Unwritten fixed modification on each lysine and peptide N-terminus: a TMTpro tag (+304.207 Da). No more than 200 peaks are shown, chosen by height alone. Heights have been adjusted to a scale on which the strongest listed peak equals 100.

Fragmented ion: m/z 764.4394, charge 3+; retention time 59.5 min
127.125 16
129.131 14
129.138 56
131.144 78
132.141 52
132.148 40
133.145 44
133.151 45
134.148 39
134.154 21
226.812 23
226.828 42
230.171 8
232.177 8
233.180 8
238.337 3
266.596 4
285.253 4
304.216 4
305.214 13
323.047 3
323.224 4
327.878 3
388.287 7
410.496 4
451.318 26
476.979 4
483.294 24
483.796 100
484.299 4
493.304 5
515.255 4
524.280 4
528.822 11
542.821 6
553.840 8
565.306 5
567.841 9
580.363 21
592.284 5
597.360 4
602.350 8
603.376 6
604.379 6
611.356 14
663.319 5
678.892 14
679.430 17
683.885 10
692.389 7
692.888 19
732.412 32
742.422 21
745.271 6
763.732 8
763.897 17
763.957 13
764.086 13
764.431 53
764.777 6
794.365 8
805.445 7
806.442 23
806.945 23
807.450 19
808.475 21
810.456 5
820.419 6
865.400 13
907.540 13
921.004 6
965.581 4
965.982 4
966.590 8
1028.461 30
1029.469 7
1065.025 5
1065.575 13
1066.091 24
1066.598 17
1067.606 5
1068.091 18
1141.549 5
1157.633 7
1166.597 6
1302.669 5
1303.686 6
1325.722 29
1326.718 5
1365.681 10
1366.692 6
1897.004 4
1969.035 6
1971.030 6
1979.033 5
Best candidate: KNDPASYVEVEK (99%)
Modified residues: only the fixed ones; Monoisotopic mass: 2290.2990 Da; Share of listed intensity explained: 53%; Bond coverage: 8 of 11; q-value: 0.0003
Fragment assignments: 127.125 [reporter]; 129.131 [reporter]; 129.138 [reporter]; 131.144 [reporter]; 132.141 [reporter]; 132.148 [reporter]; 133.145 [reporter]; 133.151 [reporter]; 134.148 [reporter]; 134.154 [reporter]; 305.214 [cleaved tag]; 451.318 [y1]; 483.796 [b3(2+)]; 484.299 [b3(2+)+i]; 567.841 [b5(2+)]; 580.363 [y2]; 602.350 [b6-18(2+)]; 611.356 [b6(2+)]; 679.430 [y3]; 683.885 [b7-18(2+)]; 692.888 [b7(2+)]; 742.422 [b8(2+)]; 808.475 [y4]; 907.540 [y5]; 921.004 [b11(2+)]; 966.590 [b3]; 1157.633 [y7]; 1325.722 [y9]; 1326.718 [y9+i]

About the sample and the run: Digest: trypsin. Data were collected on Orbitrap Fusion Lumos.